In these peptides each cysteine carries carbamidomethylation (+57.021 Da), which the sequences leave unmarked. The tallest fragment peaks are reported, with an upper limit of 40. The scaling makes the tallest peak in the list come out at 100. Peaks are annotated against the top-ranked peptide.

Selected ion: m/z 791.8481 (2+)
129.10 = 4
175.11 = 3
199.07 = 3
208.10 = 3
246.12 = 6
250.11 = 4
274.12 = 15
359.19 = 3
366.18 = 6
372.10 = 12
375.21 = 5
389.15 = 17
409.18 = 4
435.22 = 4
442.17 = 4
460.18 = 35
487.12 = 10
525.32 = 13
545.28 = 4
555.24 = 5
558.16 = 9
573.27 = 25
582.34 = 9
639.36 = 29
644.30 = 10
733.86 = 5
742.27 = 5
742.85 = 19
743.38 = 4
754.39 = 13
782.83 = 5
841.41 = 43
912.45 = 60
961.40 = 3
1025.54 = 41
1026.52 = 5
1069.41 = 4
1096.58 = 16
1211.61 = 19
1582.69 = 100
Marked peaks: 525.32 y5, 582.34 y6, 639.36 y7, 754.39 y8, 841.41 y9, 912.45 y10, 1025.54 y11, 1096.58 y12, 1211.61 y13, 372.10 b3, 487.12 b4, 558.16 b5, 742.27 b7, 274.12 b3-H3PO4, 389.15 b4-H3PO4, 460.18 b5-H3PO4, 573.27 b6-H3PO4, 644.30 b7-H3PO4, 742.85 parent-H3PO4(2+), 782.83 parent-H2O(2+), 1582.69 parent
Call: S[Phospho]GFDALASDGGPGPVR
Probability: 99%
Mods: phosphorylation on S1
Calculated mass: 1581.6825 Da
Error: -0.5 ppm
Intensity explained: 87%
Cleavages seen: 9 of 15
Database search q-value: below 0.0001
Observed mass: 1581.682 Da
Residues whose order the peaks leave open: S1-F3, P12-R16

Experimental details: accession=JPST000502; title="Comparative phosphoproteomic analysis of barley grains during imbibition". The study asks how after-ripening, which reduces grain dormancy, changes phosphosignaling in barley embryos during water imbibition. Freshly harvested and after-ripened half-grains were imbibed for 0, 1, 3 and 10 h, and the phosphoproteomes of the dissected embryos were compared. The sample: organism: Hordeum vulgare; strain: Golden Promise; material: embryo; extract: phosphopeptide enrichment (HAMMOC, titania). Digest: trypsin. What were the spectra measured on? TripleTOF 5600.